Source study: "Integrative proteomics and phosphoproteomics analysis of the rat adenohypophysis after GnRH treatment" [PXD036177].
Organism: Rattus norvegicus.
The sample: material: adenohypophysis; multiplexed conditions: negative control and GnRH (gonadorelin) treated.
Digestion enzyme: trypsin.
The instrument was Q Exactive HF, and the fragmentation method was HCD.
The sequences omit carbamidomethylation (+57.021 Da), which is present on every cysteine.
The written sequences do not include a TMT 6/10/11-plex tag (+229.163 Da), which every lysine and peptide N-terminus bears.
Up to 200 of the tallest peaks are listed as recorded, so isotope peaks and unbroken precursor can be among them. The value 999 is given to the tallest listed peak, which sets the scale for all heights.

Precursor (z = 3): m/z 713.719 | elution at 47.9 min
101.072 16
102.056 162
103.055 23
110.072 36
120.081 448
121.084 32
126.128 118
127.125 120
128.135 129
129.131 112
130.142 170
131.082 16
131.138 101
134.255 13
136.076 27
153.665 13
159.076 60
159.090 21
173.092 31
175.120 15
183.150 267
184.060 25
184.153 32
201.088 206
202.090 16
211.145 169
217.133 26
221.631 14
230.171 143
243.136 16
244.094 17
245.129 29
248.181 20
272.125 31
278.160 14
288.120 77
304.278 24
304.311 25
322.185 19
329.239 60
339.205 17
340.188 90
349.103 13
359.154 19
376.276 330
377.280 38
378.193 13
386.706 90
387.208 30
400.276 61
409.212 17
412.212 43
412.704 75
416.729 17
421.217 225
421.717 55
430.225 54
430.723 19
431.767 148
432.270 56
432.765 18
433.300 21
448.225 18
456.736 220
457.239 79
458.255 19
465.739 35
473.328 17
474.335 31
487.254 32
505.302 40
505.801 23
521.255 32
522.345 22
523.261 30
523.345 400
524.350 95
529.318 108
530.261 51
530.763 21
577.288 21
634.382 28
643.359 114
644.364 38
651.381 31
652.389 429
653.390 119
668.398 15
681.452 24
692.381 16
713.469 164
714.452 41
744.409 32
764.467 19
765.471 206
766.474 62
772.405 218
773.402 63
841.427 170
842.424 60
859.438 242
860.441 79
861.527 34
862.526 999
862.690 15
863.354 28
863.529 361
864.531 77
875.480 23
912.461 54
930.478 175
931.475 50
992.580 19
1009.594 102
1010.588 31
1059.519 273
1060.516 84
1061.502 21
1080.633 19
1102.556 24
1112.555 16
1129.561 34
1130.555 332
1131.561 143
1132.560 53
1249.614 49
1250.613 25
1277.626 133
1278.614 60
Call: VAENESAEAFPLEFK (prob. 99%)
Modified residues: only the fixed ones; Formula: C92[13C]8H153N19[15N]2O30; Calculated mass: 2138.1301 Da; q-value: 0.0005; Protein's organism: Rattus norvegicus; Specificity: one end was not made by the enzyme
Peaks accounted for: 102.056 imm. E, 120.081 imm. F, 121.084 imm. F M+1, 126.128 tag reporter, 127.125 tag reporter, 128.135 tag reporter, 129.131 tag reporter, 130.142 tag reporter, 131.082 internal SA-CO, 131.138 tag reporter, 159.076 internal SA, 173.092 internal AE-CO, 183.150 internal PL-CO, 184.153 internal PL-CO M+1, 201.088 internal AE, 202.090 internal AE M+1, 211.145 internal PL, 217.133 internal FP-CO, 230.171 whole tag, 243.136 internal LE, 244.094 internal EN, 245.129 internal FP, 272.125 internal AEA, 288.120 internal ESA, 329.239 b1, 340.188 internal PLE, 359.154 internal SAEA, 376.276 y1, 377.280 y1 M+1, 400.276 b2, 431.767 y5++, 432.270 y5++ M+1, 487.254 internal FPLE, 505.302 y6++, 505.801 y6++ M+1, 523.345 y2, 524.350 y2 M+1, 529.318 b3, 634.382 y3-H2O, 643.359 b4, 644.364 b4 M+1, 652.389 y3, 653.390 y3 M+1, 744.409 a5, 765.471 y4, 766.474 y4 M+1, 772.405 b5, 773.402 b5 M+1, 841.427 b6-H2O, 842.424 b6-H2O M+1, 859.438 b6, 860.441 b6 M+1, 862.526 y5, 863.529 y5 M+1, 864.531 y5 M+2, 912.461 b7-H2O, 930.478 b7, 931.475 b7 M+1, 1009.594 y6, 1059.519 b8, 1060.516 b8 M+1, 1080.633 y7, 1102.556 a9, 1112.555 b9-H2O, 1130.555 b9, 1131.561 b9 M+1, 1132.560 b9 M+2, 1277.626 b10